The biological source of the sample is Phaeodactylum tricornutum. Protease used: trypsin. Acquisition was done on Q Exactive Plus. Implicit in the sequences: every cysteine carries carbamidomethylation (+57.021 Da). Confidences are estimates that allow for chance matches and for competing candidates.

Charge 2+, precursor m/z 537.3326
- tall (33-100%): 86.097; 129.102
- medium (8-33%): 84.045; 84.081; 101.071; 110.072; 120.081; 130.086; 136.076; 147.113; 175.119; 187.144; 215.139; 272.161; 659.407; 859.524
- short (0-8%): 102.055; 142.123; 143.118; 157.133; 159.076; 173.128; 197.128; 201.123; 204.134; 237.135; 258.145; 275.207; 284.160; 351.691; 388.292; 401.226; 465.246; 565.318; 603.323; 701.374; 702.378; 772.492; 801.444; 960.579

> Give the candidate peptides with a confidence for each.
{"LTSLGVDLKK": "very strong"}

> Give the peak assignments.
m/z 84.081: Imm-K-NH3
m/z 86.097: Imm-L/I
m/z 129.102: y1-H2O
m/z 130.086: y1-NH3
m/z 147.113: y1
m/z 173.128: internal-SL-CO
m/z 187.144: a2
m/z 197.128: b2-H2O
m/z 201.123: internal-SL
m/z 215.139: b2
m/z 258.145: internal-SLG
m/z 275.207: y2
m/z 284.160: b3-H2O
m/z 388.292: y3
m/z 659.407: y6
m/z 772.492: y7
m/z 859.524: y8
m/z 960.579: y9

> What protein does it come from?
non-specific serine/threonine protein kinase (chk2, B7FUM9), residues 339 to 348.

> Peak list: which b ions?
b2.

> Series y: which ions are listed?
y1, y2, y3, y6, y7, y8 and y9.

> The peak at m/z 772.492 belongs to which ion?
The ion at m/z 772.492 is y7, corresponding to the last 7 residues (LGVDLKK), charge 1+.